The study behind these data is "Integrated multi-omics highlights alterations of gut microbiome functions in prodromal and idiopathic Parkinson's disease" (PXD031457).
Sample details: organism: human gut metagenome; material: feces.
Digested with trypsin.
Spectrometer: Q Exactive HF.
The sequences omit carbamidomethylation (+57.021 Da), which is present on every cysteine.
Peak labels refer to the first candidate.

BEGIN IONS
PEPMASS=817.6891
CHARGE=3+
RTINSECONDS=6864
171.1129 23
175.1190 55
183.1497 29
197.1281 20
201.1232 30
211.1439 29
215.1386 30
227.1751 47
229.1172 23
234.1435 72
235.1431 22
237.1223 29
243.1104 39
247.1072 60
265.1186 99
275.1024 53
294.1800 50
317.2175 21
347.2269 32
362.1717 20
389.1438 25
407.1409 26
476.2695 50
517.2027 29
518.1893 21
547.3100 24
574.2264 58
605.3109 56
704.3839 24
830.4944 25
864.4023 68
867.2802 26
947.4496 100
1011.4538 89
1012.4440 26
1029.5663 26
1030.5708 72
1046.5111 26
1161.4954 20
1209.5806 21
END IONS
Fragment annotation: y2+ = 234.14, y3+ = 347.23, y4+ = 476.27, y5+ = 605.31, y6+ = 704.38, y7+ = 864.40, y8+ = 1011.45, y20++ = 1161.50, b4+ = 407.14, b8+ = 867.28, y8-CH4SO+ = 947.45, y9-CH4SO+ = 1046.51, y10-CH4SO+ = 1209.58, b2-H2O+ = 275.10, b4-H2O+ = 389.14, b5-H2O+ = 517.20, b5-NH3+ = 518.19, b6-H2O+ = 574.23, a2+ = 265.12, int. PL-CO = 183.15, int. LT-H2O = 197.13, int. LS = 201.12, int. PL = 211.14, int. LT = 215.14, int. VE = 229.12, int. GGQ = 243.11, int. VM(+15.99) = 247.11, y2+ 13C = 235.14, y8+ 13C = 1012.44
Putative IDs:
1) EYGGQGCDPLTYVM(+15.99)CVEELSK (confidence 99%)
Mods: oxidation on M14
Explained intensity: 75%
Bond coverage: 10 of 20
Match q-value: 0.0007
Precursor neutral mass: 2450.045 Da